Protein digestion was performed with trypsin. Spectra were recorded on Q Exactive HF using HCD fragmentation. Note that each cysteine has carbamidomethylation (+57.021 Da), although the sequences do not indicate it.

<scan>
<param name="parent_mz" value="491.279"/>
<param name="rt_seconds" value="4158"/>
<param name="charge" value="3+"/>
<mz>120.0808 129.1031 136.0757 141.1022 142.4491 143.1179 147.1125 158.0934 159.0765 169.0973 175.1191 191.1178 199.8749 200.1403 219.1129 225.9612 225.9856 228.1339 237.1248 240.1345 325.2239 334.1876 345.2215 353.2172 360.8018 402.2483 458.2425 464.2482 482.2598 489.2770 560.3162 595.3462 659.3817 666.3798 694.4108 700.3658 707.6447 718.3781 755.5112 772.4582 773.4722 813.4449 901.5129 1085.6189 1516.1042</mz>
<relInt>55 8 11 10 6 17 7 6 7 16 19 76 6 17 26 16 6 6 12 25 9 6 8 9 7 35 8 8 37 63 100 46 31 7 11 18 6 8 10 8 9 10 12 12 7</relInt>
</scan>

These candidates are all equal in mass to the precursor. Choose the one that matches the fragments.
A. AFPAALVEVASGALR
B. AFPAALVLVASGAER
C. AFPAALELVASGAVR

It is C, AFPAALELVASGAVR. How many b and y ions match? 5 for A, 5 for B and 13 for C.

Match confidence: 0.99
Annotated peaks:
| m/z | ion |
|---|---|
| 175.12 | y1 +R |
| 345.22 | y3 +AV |
| 402.25 | y4 +G |
| 489.28 | y5 +S |
| 560.32 | y6 +A |
| 659.38 | y7 +V |
| 772.46 | y8 +L |
| 901.51 | y9 +E |
| 1085.62 | y11 +AL |
| 219.11 | b2 +AF |
| 458.24 | b5 +PAA |
| 700.37 | b7 +LE |
| 813.44 | b8 +L |
| 158.09 | y1-17 |
| 191.12 | a2 |
| 141.10 | int. PA-28 |
| 159.08 | int. AS |
| 169.10 | int. PA |
| 228.13 | int. GAV |
| 240.13 | int. PAA |
| 353.22 | int. PAAL |
| 482.26 | int. PAALE |
| 595.35 | int. PAALEL |
| 120.08 | imm. F |